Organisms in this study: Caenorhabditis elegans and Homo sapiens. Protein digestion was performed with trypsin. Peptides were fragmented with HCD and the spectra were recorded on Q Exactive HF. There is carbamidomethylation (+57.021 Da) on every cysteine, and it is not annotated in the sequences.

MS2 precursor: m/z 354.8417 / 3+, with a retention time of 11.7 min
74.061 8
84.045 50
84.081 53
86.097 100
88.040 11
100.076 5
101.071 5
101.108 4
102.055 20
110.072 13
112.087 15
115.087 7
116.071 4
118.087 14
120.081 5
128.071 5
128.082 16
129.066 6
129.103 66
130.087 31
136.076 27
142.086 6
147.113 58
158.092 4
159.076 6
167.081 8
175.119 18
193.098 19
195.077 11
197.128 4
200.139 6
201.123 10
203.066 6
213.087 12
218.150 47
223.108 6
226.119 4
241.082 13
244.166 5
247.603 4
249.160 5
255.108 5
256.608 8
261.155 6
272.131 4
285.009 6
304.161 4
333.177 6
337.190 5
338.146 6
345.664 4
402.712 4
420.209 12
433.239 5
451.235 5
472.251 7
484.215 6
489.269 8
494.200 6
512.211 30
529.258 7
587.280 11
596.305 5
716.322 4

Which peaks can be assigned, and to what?
- 74.061: y1++
- 84.045: imm(E-H2O)
- 84.081: imm(K-NH3)
- 86.097: imm(L/I)
- 88.040: imm(D)
- 101.108: imm(K)
- 102.055: a1
- 112.087: imm(R-NH3)
- 129.103: y1-H2O
- 130.087: y1-NH3
- 147.113: y1
- 200.139: y2-H2O
- 201.123: y2-NH3
- 218.150: y2
- 241.082: b2-H2O
- 256.608: b4-H2O++
- 333.177: y3
- 402.712: y7++
- 420.209: y4
- 472.251: int(DRIS)
- 512.211: b4-H2O

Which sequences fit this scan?
* EEDRISDAK: very strong